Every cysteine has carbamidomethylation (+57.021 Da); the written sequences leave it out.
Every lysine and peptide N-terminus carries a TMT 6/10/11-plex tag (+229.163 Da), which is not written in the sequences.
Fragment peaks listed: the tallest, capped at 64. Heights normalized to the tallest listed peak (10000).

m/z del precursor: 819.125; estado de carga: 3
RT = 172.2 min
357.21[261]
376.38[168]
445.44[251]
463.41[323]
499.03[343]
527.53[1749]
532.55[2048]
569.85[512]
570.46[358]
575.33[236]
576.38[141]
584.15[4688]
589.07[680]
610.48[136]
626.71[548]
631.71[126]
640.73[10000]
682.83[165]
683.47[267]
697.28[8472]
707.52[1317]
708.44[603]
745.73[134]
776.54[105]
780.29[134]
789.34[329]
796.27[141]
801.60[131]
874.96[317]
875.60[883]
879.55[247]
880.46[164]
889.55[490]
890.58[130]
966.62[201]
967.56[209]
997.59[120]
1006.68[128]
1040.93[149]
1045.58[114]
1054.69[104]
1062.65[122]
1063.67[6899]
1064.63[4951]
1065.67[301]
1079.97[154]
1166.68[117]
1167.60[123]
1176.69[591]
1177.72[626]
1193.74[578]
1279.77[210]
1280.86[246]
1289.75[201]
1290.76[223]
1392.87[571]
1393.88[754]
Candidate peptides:
  GSVHSLDAGLLLPSGDPFSK (prob. 99%)
Modified residues: only the fixed ones
Matched intensity: 83%
Bonds covered: 10 of 19
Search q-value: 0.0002
Protein match: Rab GTPase-binding effector protein 1 (RABEP1, Q15276)
Protein positions: 373-392
Precursor neutral mass: 2454.353 Da
Residues whose order the peaks leave open: G1-A8, G15-D16, P17-F18
Ion assignments: y1 376.38, y2 463.41, b8^2 499.03, b9^2 527.53, y8^2 532.55, b10^2 584.15, y9^2 589.07, b11^2 640.73, b12^2 697.28, y4 707.52, y4 isotope 708.44, b16^2 874.96, y6 879.55, y6 isotope 880.46, y7 966.62, y8 1063.67, y8 isotope 1064.63, b10 1166.68, y9 1176.69, b11 1279.77, y10 1289.75, b12 1392.87

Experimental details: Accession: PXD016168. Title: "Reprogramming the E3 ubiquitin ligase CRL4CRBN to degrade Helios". The specimen is from Homo sapiens. Recorded for this sample: run type: fraction series; strain: Jurkat; material: cells; health: T-cell acute lymphoblastic leukemia cell line; time: 4 hours; tmt channels: vehicle (DMSO) x3, ALV1 1 µM, ALV2 1 µM; fraction: 23. The peptides come from proteins digested with trypsin. Tandem mass spectra were obtained on Orbitrap Fusion Lumos by means of CID fragmentation. Fragment masses are of low resolution, good to about 0.5 m/z.